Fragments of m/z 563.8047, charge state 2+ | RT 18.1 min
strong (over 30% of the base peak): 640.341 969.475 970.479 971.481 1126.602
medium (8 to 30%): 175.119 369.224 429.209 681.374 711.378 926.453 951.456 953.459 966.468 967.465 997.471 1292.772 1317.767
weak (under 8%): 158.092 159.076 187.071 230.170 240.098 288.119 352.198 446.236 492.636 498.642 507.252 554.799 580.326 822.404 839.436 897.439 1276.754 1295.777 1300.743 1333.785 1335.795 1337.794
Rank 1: (+304.21)-STSTPSSR
Chance of being right: 90%
Next best: none
Modified residues: a TMTpro tag on the N-terminus
Theoretical neutral mass: 1125.5951 Da
Mass error: -0.2 ppm
Intensity explained: 28%
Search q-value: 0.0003
Protein: Pericentrin (Pcnt, P48725)
Protein positions: 2844-2851
Measured neutral mass: 1125.595 Da
Identified fragments:
y1-17: 158.092
y1: 175.119
y4-17: 429.209
y4: 446.236
p-18^2: 554.799
b3: 580.326
b4: 681.374
p: 1126.602

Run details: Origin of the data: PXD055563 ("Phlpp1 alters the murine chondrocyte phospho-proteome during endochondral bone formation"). The sample under study is from Mus musculus. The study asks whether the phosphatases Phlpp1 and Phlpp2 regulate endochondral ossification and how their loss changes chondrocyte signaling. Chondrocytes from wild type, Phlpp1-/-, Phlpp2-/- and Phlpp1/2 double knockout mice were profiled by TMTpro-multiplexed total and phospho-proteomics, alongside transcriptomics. Recorded for this sample: material: chondrocytes; extract: total protein (unenriched); fraction: 06. The enzyme used for digestion was trypsin. Acquired on Orbitrap Fusion Lumos.